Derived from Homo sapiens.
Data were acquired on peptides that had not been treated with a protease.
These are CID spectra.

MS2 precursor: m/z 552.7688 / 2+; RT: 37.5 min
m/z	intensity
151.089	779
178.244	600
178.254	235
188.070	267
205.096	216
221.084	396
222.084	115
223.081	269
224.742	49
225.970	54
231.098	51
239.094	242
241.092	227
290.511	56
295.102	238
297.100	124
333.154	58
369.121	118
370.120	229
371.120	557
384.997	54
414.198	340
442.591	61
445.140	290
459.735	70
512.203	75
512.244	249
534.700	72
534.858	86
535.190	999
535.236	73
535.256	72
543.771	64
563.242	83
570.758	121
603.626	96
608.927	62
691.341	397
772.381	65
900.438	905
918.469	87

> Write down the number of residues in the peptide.
Its length is 9 residues.

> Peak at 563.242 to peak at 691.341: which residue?
The spacing of 128.099 matches lysine (K), whose residue mass is 128.095.

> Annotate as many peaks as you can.
y1 (205.096); y2 (333.154); y4 (563.242); y5 (691.341); y7 (918.469); y7^2 (459.735); b4 (414.198); b7 (772.381); b8 (900.438); parent-18^2 (543.771)

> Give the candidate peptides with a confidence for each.
#1 GENLKTEQW	very high, 99%

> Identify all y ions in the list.
y1, y2, y4, y5 and y7.